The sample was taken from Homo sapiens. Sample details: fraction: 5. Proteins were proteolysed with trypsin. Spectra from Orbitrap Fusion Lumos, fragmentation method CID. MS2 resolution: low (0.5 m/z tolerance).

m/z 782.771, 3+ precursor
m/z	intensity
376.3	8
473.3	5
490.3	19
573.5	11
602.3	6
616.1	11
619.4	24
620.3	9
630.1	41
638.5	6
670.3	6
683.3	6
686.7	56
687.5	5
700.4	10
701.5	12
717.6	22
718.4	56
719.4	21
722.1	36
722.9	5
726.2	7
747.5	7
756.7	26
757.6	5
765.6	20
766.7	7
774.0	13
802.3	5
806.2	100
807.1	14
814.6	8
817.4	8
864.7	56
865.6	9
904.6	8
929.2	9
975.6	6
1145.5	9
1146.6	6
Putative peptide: [TMT6plex]-TM[Oxidation]PNILDDIIASVVENK[TMT6plex] - almost certain, 99%
Calculated mass: 2345.2918 Da
Cleavages seen: 10 of 16
Protein's organism: Homo sapiens
Precursor neutral mass: 2345.291 Da
Peak identities:
376.3	8	y(1)
473.3	5	y(2)-NH3
490.3	19	y(2)
573.5	11	b(8)++
602.3	6	y(3)-NH3
616.1	11	unassigned
619.4	24	y(3)
620.3	9	y(3) M+1
630.1	41	b(9)++
638.5	6	unassigned
670.3	6	unassigned
683.3	6	unassigned
686.7	56	b(10)++
687.5	5	unassigned
700.4	10	y(4)-H2O
701.5	12	y(4)-NH3
717.6	22	unassigned
718.4	56	y(4)
719.4	21	y(4) M+1
722.1	36	b(11)++
722.9	5	unassigned
726.2	7	unassigned
747.5	7	unassigned
756.7	26	b(12)-H2O++
757.6	5	unassigned
765.6	20	b(12)++
766.7	7	unassigned
774.0	13	unassigned
802.3	5	b(5)
806.2	100	b(13)-H2O++
807.1	14	unassigned
814.6	8	unassigned
817.4	8	y(5)
864.7	56	b(14)++
865.6	9	unassigned
904.6	8	y(6)
929.2	9	b(15)++
975.6	6	y(7)
1145.5	9	b(8)
1146.6	6	b(8) M+1